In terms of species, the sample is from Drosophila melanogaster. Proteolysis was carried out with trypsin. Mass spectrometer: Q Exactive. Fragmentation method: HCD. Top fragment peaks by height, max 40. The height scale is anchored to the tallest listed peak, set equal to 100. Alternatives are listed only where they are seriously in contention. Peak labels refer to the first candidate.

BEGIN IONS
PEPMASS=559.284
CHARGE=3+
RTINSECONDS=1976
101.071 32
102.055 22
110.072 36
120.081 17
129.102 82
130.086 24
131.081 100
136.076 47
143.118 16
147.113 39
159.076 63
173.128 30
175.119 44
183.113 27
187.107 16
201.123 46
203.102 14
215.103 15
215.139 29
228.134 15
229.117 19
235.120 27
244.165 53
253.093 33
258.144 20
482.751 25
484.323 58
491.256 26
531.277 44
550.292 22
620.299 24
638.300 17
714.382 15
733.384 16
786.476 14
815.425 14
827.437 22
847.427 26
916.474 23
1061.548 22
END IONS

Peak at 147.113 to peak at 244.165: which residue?
The distance between the peaks is 97.052, which fits the residue mass of proline (P), 97.053.

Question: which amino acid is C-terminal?
It is lysine (K).

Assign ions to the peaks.
131.08 a2 | 129.10 y1-H2O | 159.08 b2 | 244.17 y2 | 531.28 y9^2 | 147.11 y1 | 110.07 imm(H) | 101.07 imm(Q) | 482.75 y8^2 | 130.09 y1-NH3 | 1061.55 y9 | 827.44 y7 | 102.06 imm(E) | 258.14 b3

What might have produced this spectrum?
SAVDLEPHNVNQQPK
Est. probability: 99%
Competing matches: none

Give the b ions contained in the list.
b2 and b3.

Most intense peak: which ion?
The ion at m/z 131.081 is a2, corresponding to the first 2 residues (SA), charge 1+, minus CO.

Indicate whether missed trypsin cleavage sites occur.
No, none.